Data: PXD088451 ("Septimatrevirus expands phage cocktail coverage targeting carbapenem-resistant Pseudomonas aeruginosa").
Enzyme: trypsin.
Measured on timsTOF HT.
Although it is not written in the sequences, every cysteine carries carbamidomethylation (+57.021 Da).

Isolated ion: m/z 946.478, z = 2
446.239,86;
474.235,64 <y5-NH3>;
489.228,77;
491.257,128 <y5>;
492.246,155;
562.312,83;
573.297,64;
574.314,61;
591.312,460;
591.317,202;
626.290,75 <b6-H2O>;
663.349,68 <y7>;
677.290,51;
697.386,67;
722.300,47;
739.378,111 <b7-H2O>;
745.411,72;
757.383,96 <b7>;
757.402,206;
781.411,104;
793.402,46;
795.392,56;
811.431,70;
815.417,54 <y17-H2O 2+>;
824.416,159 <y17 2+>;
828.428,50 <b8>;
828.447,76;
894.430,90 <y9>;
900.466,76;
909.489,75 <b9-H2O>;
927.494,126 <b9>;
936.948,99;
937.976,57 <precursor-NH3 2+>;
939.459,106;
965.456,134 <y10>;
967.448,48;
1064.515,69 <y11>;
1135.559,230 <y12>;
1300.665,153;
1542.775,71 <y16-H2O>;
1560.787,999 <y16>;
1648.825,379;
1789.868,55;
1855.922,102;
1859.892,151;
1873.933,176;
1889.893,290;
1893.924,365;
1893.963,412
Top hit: MISPQSIAVACAATGMVGK
Confidence: 0.90
Modified residues: only the fixed ones
Elemental formula: C79H138N22O25S3
Backbone bonds with an ion: 8 of 18
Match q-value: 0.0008
Precursor neutral mass: 1890.941 Da